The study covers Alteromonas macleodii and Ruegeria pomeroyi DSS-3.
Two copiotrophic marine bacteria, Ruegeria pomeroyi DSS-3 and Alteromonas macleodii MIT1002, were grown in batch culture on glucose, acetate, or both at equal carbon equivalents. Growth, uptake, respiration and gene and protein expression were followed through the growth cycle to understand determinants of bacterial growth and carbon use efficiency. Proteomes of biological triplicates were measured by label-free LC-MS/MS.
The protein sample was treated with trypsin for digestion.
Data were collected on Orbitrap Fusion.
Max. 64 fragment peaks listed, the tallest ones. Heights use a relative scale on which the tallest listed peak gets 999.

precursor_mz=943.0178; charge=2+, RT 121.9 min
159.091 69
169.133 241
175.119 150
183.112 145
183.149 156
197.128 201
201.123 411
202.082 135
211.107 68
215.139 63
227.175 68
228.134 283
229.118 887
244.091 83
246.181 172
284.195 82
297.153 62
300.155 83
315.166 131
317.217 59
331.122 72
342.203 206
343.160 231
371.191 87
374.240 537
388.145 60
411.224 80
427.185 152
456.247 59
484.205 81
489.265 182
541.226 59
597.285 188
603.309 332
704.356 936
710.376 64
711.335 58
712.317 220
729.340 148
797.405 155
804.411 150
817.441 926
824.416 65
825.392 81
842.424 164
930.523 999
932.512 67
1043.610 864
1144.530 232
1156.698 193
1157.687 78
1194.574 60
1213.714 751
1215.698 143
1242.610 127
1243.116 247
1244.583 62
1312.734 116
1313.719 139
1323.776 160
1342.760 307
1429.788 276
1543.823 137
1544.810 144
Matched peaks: 246.181 y2 +VK; 317.217 y3 +A; 374.240 y4 +G; 489.265 y5 +D; 603.309 y6 +N; 704.356 y7 +T; 817.441 y8 +L; 930.523 y9 +L; 1043.610 y10 +L; 1156.698 y11 +L; 1213.714 y12 +G; 1342.760 y13 +E; 1429.788 y14 +S; 1543.823 y15 +N; 229.118 b2 +LD; 342.203 b3 +L; 456.247 b4 +N; 729.340 b7 +SEG; 842.424 b8 +L; 211.107 b2-H2O; 711.335 b7-H2O; 712.317 b7-NH3; 824.416 b8-H2O; 825.392 b8-NH3; 201.123 a2; 197.128 internal LT-H2O; 202.082 internal NS; 215.139 internal LT; 227.175 internal LL; 228.134 internal LN; 244.091 internal DGA; 284.195 internal GLL; 297.153 internal LNS-H2O; 300.155 internal EGL; 315.166 internal LNS; 331.122 internal NSE; 343.160 internal DLN; 388.145 internal NSEG
Possible peptides:
* LDLNSEGLLLLTNDGAVK, 0.99
Formula: C82H141N21O29 | Mass error: +0.3 ppm | Bonds covered: 15 of 17 | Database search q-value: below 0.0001 | Species: Ruegeria pomeroyi | Neutral mass: 1884.021 Da